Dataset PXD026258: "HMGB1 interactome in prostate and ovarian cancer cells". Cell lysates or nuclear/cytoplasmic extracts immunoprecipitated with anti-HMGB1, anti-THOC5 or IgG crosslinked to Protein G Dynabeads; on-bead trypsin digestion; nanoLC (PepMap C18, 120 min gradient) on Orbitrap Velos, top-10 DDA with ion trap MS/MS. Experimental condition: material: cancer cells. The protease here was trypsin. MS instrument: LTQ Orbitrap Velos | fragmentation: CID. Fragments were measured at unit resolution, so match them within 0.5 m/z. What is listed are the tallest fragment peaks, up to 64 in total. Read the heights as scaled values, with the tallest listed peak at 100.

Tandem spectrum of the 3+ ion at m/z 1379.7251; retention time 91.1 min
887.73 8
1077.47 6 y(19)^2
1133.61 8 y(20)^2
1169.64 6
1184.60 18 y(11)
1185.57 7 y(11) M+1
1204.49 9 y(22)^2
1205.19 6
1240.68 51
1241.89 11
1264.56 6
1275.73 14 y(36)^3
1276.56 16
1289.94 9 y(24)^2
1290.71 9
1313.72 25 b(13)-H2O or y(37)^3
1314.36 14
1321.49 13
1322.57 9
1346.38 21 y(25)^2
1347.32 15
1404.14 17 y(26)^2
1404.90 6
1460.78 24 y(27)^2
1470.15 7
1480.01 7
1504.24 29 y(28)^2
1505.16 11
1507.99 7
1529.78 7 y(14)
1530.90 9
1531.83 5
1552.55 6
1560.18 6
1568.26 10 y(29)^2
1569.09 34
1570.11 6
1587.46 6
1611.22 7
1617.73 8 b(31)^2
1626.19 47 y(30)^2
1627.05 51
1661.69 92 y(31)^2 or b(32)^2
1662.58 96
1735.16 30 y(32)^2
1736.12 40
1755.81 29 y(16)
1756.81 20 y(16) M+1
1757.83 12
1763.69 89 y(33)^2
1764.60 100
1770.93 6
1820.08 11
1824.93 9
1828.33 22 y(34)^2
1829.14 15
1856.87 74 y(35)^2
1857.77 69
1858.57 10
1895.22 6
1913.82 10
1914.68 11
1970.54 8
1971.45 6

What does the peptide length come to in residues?
Residue count: 39.

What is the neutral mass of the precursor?
Computed: 4136.153 Da. Method: (m/z − 1.00728) × 3.

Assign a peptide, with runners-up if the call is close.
{"AQLLGEGFADESLDLVAAALFLHPEPFTPPSSPQVGFLR": "90%"}

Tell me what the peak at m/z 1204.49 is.
For m/z 1204.49, the assignment is y(22)^2: the last 22 residues (AALFLHPEPFTPPSSPQVGFLR), charge 2+.

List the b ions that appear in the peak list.
b31.

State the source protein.
Nucleolar protein 6 (NOL6, Q9H6R4), residues 864 to 902.

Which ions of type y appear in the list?
y11, y14, y16, y19, y20, y22, y24, y25, y26, y27, y28, y29, y30, y32, y33, y34, y35 and y36.